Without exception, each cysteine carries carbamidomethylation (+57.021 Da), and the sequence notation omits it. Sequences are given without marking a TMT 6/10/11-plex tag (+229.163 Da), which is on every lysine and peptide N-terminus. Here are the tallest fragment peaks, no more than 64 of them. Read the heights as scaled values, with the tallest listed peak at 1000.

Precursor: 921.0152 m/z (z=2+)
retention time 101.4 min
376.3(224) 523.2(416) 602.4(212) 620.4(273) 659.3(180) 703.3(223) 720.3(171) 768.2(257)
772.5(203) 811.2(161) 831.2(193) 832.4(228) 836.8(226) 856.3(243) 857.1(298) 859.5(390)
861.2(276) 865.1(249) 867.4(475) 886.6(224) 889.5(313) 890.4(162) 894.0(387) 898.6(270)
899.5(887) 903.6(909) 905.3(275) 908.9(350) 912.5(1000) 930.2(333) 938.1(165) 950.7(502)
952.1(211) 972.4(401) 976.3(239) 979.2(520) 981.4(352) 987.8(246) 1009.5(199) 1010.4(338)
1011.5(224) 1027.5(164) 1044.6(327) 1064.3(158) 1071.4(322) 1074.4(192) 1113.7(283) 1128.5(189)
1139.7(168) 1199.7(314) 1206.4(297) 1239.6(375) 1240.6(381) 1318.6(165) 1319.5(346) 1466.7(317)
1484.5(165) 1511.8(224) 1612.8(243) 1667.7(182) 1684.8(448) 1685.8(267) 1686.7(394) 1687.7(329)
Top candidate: TGTLTQNEMIFK, probability 90%
Chemical formula: C76[13C]8H139N17[15N]2O24S
Theoretical neutral mass: 1840.0170 Da
Mass error: -0.6 ppm
Intensity explained: 14%
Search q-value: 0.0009
Assignments:
mz,ion
376.3,y1
523.2,y2
1010.4,y6
1239.6,y8
620.4,y8++
602.4,b4
703.3,b5
831.2,b6
1074.4,b8
1318.6,b10
1011.5,y6 13C

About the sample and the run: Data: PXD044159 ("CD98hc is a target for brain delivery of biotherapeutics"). The analysed material came from Homo sapiens. Cleavage enzyme: trypsin. The fragmentation method was CID, and the measurements were made on Orbitrap Fusion. MS2 resolution: low (0.5 m/z tolerance).